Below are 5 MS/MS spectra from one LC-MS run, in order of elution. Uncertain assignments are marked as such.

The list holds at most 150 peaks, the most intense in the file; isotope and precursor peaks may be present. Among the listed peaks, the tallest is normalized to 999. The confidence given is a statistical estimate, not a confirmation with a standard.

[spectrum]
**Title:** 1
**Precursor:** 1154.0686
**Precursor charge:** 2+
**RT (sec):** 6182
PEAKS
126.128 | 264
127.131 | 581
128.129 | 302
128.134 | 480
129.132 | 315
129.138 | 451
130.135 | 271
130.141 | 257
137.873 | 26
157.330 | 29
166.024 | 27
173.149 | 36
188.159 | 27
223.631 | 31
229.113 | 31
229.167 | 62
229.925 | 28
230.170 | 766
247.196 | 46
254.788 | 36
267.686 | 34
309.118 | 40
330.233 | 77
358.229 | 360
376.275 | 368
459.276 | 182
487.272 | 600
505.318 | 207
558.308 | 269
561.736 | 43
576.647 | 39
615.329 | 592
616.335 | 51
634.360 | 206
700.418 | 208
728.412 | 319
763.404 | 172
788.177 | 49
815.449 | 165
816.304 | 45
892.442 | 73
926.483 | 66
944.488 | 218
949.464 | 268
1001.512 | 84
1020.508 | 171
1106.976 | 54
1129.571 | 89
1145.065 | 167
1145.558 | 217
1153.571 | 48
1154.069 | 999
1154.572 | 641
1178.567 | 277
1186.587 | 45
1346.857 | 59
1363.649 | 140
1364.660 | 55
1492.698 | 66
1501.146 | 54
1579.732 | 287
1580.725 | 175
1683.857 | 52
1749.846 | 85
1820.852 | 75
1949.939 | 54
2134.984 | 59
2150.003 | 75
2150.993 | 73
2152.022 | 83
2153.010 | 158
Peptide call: (tmt)-QEAGISEGQGTAGEEEEK(tmt) (confidence 99%)
Calculated monoisotopic mass: 2306.1280 Da
Labelled peaks: {"1154.069": "p++", "230.170": "intact tag", "1154.572": "p++ M+1", "487.272": "b2+", "615.329": "b4+", "127.131": "tag reporter", "128.134": "tag reporter", "129.138": "tag reporter", "376.275": "y1+", "358.229": "b1+", "728.412": "b5+", "129.132": "tag reporter", "128.129": "tag reporter", "1579.732": "y13+", "1178.567": "y9+", "130.135": "tag reporter", "558.308": "b3+", "949.464": "y6+", "126.128": "tag reporter", "130.141": "tag reporter", "944.488": "b7+", "1145.558": "p-H2O++ M+1", "700.418": "a5+", "505.318": "y2+", "634.360": "y3+", "459.276": "a2+", "1580.725": "y13+ M+1", "763.404": "y4+", "1020.508": "y7+", "1145.065": "p-H2O++", "815.449": "b6+", "1363.649": "y11+", "1129.571": "b9+", "1749.846": "y15+", "1001.512": "b8+", "330.233": "a1+", "1820.852": "y16+", "892.442": "y5+", "926.483": "b7-H2O+", "1492.698": "y12+", "1364.660": "y11+ M+1", "1949.939": "y17+", "616.335": "b4+ M+1", "1186.587": "b10+"}

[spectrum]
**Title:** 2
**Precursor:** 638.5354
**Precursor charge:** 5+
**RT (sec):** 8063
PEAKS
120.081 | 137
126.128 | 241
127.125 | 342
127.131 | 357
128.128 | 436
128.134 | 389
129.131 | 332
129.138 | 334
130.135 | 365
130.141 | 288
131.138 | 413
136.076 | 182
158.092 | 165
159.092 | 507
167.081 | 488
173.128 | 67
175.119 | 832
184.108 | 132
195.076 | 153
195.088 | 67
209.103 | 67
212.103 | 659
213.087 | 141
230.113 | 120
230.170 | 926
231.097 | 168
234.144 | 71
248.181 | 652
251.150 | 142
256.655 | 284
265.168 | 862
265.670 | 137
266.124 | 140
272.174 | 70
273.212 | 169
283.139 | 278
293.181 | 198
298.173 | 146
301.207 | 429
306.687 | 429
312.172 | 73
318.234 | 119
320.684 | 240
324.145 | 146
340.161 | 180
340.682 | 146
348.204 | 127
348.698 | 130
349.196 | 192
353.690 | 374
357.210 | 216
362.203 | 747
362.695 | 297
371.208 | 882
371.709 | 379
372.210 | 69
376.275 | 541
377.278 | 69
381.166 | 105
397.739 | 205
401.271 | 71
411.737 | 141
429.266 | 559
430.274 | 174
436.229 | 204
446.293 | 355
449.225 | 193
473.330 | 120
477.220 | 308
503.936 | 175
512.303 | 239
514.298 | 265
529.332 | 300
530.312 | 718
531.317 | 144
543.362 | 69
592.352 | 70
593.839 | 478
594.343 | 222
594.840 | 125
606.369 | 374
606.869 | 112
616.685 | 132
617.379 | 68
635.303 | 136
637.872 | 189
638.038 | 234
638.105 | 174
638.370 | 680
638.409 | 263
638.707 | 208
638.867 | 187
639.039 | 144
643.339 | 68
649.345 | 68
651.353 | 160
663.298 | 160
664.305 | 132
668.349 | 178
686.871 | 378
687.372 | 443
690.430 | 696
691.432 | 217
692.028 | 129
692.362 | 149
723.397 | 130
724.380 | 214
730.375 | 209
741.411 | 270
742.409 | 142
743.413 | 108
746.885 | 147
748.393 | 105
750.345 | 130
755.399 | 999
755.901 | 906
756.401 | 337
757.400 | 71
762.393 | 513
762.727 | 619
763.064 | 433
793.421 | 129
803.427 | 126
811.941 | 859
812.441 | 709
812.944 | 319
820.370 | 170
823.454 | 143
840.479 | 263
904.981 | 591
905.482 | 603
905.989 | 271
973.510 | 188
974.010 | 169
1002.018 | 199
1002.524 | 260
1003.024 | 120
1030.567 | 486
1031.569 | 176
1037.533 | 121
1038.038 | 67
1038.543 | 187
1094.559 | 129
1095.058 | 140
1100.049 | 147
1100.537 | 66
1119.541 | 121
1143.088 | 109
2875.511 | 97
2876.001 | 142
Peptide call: (tmt)-AQM(ox)QTVPNAGHWIHADRPQDFIAAIR (confidence 98%)
Calculated monoisotopic mass: 3187.6301 Da
Labelled peaks: {"755.399": "y13++", "230.170": "intact tag", "755.901": "y13++ M+1", "811.941": "y14++", "175.119": "y1+", "812.441": "y14++ M+1", "690.430": "y6+", "762.727": "y20+++ M+1", "905.482": "y15++ M+1", "904.981": "y15++", "429.266": "b2+", "762.393": "y20+++", "159.092": "Imm-W", "1030.567": "y9+", "593.839": "y10++", "687.372": "y12++ M+1", "128.128": "tag reporter", "763.064": "y20+++ M+2", "301.207": "b1+", "131.138": "tag reporter", "128.134": "tag reporter", "686.871": "y12++", "130.135": "tag reporter", "127.131": "tag reporter", "127.125": "tag reporter", "756.401": "y13++ M+2", "129.138": "tag reporter", "129.131": "tag reporter", "812.944": "y14++ M+2", "477.220": "internal PNAGH", "130.141": "tag reporter", "283.139": "internal PNA", "905.989": "y15++ M+2", "741.411": "b5-CH4SO+", "840.479": "b6-CH4SO+", "1002.524": "y17++ M+1", "126.128": "tag reporter", "512.303": "b3-CH4SO+", "594.343": "y10++ M+1", "691.432": "y6+ M+1", "1002.018": "y17++", "973.510": "y16++", "340.161": "internal PNAG", "668.349": "y17+++", "1031.569": "y9+ M+1", "503.936": "y13+++", "273.212": "a1+", "974.010": "y16++ M+1", "158.092": "y1-NH3+", "651.353": "y11++", "663.298": "internal PNAGHW", "692.362": "y18+++ M+1", "746.885": "y13-NH3++", "298.173": "internal TVP", "742.409": "b5-CH4SO+ M+1", "266.124": "internal AGH", "1095.058": "y19++ M+1", "120.081": "Imm-F", "664.305": "internal PNAGHW M+1", "692.028": "y18+++", "1094.559": "y19++", "803.427": "y14-NH3++", "594.840": "y10++ M+2", "1037.533": "y18++", "1003.024": "y17++ M+2", "1143.088": "y20++", "743.413": "b5-CH4SO+ M+2", "381.166": "internal GHW", "401.271": "a2+", "543.362": "y5+", "649.345": "y16+++", "1038.038": "y18++ M+1"}

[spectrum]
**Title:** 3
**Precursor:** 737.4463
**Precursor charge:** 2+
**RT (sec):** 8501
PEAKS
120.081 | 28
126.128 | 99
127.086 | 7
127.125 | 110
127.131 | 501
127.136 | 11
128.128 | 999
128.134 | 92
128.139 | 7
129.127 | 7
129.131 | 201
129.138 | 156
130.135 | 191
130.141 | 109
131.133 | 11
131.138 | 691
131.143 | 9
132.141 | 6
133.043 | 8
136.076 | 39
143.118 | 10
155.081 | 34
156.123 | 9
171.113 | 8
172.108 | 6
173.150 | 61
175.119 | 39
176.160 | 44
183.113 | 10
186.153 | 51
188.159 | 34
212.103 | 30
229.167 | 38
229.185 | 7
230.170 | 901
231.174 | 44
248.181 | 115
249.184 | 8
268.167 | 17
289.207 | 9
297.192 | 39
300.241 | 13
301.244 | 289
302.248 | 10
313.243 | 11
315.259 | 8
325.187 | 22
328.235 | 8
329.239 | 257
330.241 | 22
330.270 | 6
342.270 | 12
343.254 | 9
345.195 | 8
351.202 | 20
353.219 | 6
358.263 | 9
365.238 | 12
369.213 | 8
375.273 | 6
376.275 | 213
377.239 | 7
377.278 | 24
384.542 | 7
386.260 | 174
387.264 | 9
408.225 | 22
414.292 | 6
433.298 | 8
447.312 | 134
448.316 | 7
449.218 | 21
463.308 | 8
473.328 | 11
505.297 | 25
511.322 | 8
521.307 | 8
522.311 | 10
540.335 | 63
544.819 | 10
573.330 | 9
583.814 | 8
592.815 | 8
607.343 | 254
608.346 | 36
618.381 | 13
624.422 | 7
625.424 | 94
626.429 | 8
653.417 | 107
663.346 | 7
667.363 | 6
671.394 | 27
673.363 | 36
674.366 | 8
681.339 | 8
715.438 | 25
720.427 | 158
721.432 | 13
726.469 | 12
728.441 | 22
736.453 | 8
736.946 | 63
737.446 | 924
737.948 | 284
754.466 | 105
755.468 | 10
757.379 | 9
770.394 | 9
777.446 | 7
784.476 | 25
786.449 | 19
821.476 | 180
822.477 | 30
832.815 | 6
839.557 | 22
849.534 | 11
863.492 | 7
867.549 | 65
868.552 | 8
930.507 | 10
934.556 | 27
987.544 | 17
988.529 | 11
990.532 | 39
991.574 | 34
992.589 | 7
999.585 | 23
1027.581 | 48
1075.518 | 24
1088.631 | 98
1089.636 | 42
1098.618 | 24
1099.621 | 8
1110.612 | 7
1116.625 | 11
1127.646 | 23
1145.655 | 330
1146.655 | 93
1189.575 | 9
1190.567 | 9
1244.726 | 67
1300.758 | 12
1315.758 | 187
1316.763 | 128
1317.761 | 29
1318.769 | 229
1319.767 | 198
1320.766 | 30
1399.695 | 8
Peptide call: (tmt)-VGPGLTLC(cam)AK(tmt) (confidence 99%)
Calculated monoisotopic mass: 1472.8791 Da
Labelled peaks: {"128.128": "tag reporter", "737.446": "p++", "230.170": "intact tag", "131.138": "tag reporter", "127.131": "tag reporter", "1145.655": "y9+", "301.244": "a1+", "737.948": "p++ M+1", "329.239": "b1+", "607.343": "y3+", "376.275": "y1+", "129.131": "tag reporter", "130.135": "tag reporter", "821.476": "y5+", "386.260": "b2+", "720.427": "y4+", "129.138": "tag reporter", "447.312": "y2+", "127.125": "tag reporter", "130.141": "tag reporter", "653.417": "b5+", "754.466": "b6+", "126.128": "tag reporter", "1088.631": "y8+", "625.424": "a5+", "1146.655": "y9+ M+1", "128.134": "tag reporter", "867.549": "b7+", "540.335": "b4+", "1027.581": "b8+", "231.174": "intact tag M+1", "1089.636": "y8+ M+1", "608.346": "y3+ M+1", "991.574": "y7+", "155.081": "internal GP", "212.103": "internal GPG", "822.477": "y5+ M+1", "934.556": "y6+", "1098.618": "b9+", "377.278": "y1+ M+1", "999.585": "a8+", "1127.646": "y9-H2O+", "839.557": "a7+", "330.241": "b1+ M+1", "728.441": "p-H2O++", "325.187": "internal GPGL", "268.167": "internal PGL", "721.432": "y4+ M+1", "726.469": "a6+", "131.133": "tag reporter", "127.136": "tag reporter", "849.534": "b7-H2O+", "755.468": "b6+ M+1", "302.248": "a1+ M+1", "143.118": "internal GL-CO", "544.819": "y8++", "573.330": "y9++", "131.143": "tag reporter", "387.264": "b2+ M+1", "358.263": "a2+", "868.552": "b7+ M+1", "1099.621": "b9+ M+1", "171.113": "internal GL", "133.043": "Imm-C(cam)", "626.429": "a5+ M+1", "369.213": "internal PGLT", "128.139": "tag reporter", "127.086": "internal GP-CO", "448.316": "y2+ M+1", "129.127": "tag reporter", "132.141": "tag reporter M+1"}

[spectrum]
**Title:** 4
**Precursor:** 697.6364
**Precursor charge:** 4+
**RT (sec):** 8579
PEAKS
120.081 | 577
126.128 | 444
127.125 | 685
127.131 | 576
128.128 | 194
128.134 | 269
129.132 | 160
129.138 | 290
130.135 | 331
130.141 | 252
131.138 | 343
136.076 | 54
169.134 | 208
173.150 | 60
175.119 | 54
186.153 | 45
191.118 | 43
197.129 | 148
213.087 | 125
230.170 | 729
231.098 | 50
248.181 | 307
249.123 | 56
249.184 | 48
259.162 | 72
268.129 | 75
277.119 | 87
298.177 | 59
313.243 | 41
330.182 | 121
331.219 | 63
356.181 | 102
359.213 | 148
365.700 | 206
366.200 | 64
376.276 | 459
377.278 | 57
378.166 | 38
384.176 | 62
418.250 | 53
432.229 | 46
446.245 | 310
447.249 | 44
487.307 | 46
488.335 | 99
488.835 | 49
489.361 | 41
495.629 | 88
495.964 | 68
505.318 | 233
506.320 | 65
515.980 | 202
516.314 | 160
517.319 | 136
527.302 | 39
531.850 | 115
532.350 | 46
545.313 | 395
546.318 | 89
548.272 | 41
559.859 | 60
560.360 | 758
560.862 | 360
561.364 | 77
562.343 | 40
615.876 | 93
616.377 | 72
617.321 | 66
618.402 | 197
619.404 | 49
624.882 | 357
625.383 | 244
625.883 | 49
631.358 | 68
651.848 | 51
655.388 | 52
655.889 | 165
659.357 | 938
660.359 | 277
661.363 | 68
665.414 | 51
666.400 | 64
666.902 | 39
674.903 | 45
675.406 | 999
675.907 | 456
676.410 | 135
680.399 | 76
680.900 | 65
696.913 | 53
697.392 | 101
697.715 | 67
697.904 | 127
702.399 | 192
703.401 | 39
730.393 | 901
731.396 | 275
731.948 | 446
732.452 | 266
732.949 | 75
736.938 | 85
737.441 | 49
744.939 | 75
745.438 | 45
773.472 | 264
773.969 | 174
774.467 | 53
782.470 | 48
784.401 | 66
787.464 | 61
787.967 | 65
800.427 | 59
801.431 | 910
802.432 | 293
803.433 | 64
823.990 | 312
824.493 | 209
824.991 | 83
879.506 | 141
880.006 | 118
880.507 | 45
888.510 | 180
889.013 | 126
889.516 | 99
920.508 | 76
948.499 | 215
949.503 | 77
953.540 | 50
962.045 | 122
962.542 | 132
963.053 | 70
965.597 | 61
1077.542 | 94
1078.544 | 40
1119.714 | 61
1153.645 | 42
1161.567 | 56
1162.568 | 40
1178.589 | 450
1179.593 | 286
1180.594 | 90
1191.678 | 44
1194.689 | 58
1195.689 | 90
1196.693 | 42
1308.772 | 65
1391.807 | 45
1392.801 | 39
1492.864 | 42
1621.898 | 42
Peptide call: (tmt)-ESVNAAFEM(ox)TLTEGSK(tmt)LEK(tmt) (confidence 90%)
Calculated monoisotopic mass: 2786.4980 Da
Labelled peaks: {"675.406": "y8++", "659.357": "b4+", "801.431": "b6+", "730.393": "b5+", "560.360": "y6++", "230.170": "intact tag", "127.125": "tag reporter", "120.081": "Imm-F", "127.131": "tag reporter", "376.276": "y1+", "675.907": "y8++ M+1", "731.948": "y9++", "126.128": "tag reporter", "545.313": "b3+", "560.862": "y6++ M+1", "624.882": "y7++", "131.138": "tag reporter", "130.135": "tag reporter", "446.245": "b2+", "802.432": "b6+ M+1", "129.138": "tag reporter", "660.359": "b4+ M+1", "731.396": "b5+ M+1", "128.134": "tag reporter", "732.452": "y9++ M+1", "773.472": "y10-H2O++", "130.141": "tag reporter", "625.383": "y7++ M+1", "505.318": "y2+", "948.499": "b7+", "618.402": "y3+", "128.128": "tag reporter", "702.399": "a5+", "888.510": "y12-CH4SO++", "773.969": "y10-H2O++ M+1", "129.132": "tag reporter", "359.213": "b1+", "676.410": "y8++ M+2", "889.013": "y12-CH4SO++ M+1", "213.087": "internal TE-H2O", "531.850": "y5++", "488.335": "y4++", "889.516": "y12-CH4SO++ M+2", "1077.542": "b8+", "615.876": "y7-H2O++", "546.318": "b3+ M+1", "277.119": "internal FE", "561.364": "y6++ M+2", "949.503": "b7+ M+1", "920.508": "y12++", "732.949": "y9++ M+2", "616.377": "y7-H2O++ M+1", "661.363": "b4+ M+2", "631.358": "a4+", "784.401": "b6-NH3+", "506.320": "y2+ M+1", "803.433": "b6+ M+2", "666.400": "y8-H2O++", "331.219": "a1+", "1119.714": "y6+", "377.278": "y1+ M+1", "249.123": "internal FE-CO", "418.250": "a2+", "774.467": "y10-H2O++ M+2", "231.098": "internal TE", "619.404": "y3+ M+1", "488.835": "y4++ M+1", "625.883": "y7++ M+2", "782.470": "y10++", "532.350": "y5++ M+1", "487.307": "y2-H2O+", "447.249": "b2+ M+1", "1078.544": "b8+ M+1", "703.401": "a5+ M+1", "666.902": "y8-H2O++ M+1", "527.302": "b3-H2O+"}

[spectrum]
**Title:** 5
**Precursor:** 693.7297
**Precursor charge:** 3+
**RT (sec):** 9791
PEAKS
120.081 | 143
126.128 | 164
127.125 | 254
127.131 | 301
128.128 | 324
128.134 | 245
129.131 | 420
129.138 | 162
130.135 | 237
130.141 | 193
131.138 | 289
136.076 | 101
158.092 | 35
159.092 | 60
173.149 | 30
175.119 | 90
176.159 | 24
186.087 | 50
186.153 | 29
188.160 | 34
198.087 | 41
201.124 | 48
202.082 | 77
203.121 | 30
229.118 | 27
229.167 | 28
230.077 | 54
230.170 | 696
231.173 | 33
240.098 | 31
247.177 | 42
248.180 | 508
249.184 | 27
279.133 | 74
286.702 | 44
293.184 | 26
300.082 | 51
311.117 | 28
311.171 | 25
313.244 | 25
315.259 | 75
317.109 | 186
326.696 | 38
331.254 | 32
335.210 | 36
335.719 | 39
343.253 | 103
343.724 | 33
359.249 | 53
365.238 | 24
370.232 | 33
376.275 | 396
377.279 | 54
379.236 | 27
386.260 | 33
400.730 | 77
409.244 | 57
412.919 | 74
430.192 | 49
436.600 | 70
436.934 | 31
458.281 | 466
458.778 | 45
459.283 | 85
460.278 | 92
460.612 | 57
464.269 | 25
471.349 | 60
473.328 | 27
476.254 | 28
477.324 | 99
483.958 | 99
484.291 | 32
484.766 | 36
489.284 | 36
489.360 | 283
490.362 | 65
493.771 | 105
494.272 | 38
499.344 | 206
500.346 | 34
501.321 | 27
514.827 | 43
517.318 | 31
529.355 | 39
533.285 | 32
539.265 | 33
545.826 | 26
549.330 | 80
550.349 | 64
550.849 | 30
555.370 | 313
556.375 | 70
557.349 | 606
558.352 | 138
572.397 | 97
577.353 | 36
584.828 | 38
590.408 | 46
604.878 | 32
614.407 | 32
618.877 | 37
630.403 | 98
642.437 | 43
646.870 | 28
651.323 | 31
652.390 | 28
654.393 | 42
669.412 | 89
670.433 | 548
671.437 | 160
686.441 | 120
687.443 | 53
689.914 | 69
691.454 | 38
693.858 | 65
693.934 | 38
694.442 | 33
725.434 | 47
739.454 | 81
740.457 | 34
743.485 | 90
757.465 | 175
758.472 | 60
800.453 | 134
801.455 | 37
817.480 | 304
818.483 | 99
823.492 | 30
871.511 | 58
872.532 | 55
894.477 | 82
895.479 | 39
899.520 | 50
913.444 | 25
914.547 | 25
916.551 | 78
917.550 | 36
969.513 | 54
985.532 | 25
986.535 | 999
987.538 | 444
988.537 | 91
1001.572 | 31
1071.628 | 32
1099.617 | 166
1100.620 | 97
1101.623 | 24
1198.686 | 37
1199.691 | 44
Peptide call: (tmt)-LDVLSNDLVM(ox)NMLK(tmt) (confidence 70%); or (tmt)-LDVLSNDLVMNM(ox)LK(tmt) (confidence 20%)
Same sequence; the site is what is uncertain.
Labelled peaks for the leading candidate: {"986.535": "b7+", "230.170": "intact tag", "557.349": "b3+", "670.433": "b4+", "458.281": "b2+", "987.538": "b7+ M+1", "129.131": "tag reporter", "376.275": "y1+", "128.128": "tag reporter", "817.480": "y5-CH4SO+", "127.131": "tag reporter", "131.138": "tag reporter", "489.360": "y2+", "127.125": "tag reporter", "128.134": "tag reporter", "130.135": "tag reporter", "130.141": "tag reporter", "317.109": "internal SND", "757.465": "b5+", "1099.617": "b8+", "126.128": "tag reporter", "129.138": "tag reporter", "671.437": "b4+ M+1", "558.352": "b3+ M+1", "343.253": "b1+", "818.483": "y5-CH4SO+ M+1", "1100.620": "b8+ M+1", "988.537": "b7+ M+2", "459.283": "b2+ M+1", "739.454": "b5-H2O+", "916.551": "y6-CH4SO+", "315.259": "a1+", "490.362": "y2+ M+1", "471.349": "y2-H2O+", "758.472": "b5+ M+1", "871.511": "b6+", "969.513": "b7-NH3+", "377.279": "y1+ M+1", "359.249": "y1-NH3+", "430.192": "internal LSND", "1199.691": "b9+ M+1", "642.437": "a4+", "529.355": "a3+", "1198.686": "b9+", "917.550": "y6-CH4SO+ M+1", "740.457": "b5-H2O+ M+1", "231.173": "intact tag M+1", "1071.628": "a8+", "1101.623": "b8+ M+2"}

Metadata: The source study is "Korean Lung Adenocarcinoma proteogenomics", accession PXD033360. Sample organism: Homo sapiens. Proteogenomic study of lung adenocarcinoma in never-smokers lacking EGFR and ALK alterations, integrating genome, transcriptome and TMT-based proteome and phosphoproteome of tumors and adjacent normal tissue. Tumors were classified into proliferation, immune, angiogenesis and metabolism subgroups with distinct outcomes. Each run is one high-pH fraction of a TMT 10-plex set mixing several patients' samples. Sample details: material: lung tissue; clinical group: never-smoker lung adenocarcinoma without EGFR or ALK alteration; extract: tryptic peptides, high-pH reversed-phase fraction, global proteome; fraction: 21. Proteolysis was carried out with trypsin. Data were collected with HCD fragmentation on Q Exactive.